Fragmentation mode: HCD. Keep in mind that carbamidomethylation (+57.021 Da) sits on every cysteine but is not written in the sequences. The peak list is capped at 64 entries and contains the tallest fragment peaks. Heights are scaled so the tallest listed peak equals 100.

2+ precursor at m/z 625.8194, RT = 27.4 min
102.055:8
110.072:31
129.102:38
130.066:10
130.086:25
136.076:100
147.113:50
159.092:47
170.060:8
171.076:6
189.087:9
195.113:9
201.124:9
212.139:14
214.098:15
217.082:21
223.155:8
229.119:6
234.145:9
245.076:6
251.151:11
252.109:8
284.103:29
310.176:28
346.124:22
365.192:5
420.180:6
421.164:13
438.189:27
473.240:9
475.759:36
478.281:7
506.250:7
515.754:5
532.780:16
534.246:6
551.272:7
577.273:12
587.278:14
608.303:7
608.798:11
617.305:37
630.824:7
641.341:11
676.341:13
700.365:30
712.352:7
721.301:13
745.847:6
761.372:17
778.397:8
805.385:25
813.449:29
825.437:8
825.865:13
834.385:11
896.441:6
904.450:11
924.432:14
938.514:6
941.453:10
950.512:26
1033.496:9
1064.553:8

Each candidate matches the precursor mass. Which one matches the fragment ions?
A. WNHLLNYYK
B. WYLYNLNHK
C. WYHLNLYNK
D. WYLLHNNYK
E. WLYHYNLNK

Candidate A. Ion matches (b and y): 13 for A, 3 for B, 3 for C, 5 for D and 3 for E.

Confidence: 0.99
Assignments:
m/z 136.076: imm Y
m/z 147.113: y1
m/z 159.092: imm W
m/z 129.102: y1-H2O
m/z 617.305: parent-NH3(2+)
m/z 475.759: y7(2+)
m/z 110.072: imm H
m/z 700.365: y5
m/z 284.103: b2-NH3
m/z 813.449: y6
m/z 310.176: y2
m/z 438.189: b3
m/z 950.512: y7
m/z 130.086: y1-NH3
m/z 761.372: b6-NH3
m/z 532.780: y8(2+)
m/z 587.278: y4
m/z 924.432: b7-NH3
m/z 421.164: b3-NH3
m/z 251.151: HL internal
m/z 473.240: y3
m/z 223.155: HL-CO internal
m/z 1064.553: y8
m/z 778.397: b6
m/z 252.109: NH internal
m/z 551.272: b4
m/z 534.246: b4-NH3
m/z 420.180: b3-H2O
m/z 365.192: NHL internal